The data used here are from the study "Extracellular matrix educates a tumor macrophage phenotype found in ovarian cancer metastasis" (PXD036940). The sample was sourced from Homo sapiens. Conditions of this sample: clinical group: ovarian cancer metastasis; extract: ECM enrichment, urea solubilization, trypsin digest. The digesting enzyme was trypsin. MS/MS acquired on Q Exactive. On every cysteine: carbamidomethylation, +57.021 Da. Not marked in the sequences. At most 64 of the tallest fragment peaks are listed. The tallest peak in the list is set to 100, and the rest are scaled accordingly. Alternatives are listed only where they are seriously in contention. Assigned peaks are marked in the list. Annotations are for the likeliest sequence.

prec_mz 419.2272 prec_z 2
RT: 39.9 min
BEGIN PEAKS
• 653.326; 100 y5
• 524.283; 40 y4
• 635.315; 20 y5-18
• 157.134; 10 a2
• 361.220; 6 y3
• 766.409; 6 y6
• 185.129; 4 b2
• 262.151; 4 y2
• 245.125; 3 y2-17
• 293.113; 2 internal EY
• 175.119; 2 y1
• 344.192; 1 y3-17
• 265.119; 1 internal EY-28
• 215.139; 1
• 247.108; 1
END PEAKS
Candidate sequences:
1. ALEYVSR | very strong
Formula: C37H60N10O12
Error: +0.8 ppm
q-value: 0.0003
Source protein: Collagen alpha-3(VI) chain (COL6A3, P12111)
Residues: 1315-1321
Measured neutral mass: 836.440 Da
Order not fixed by the main ion series: none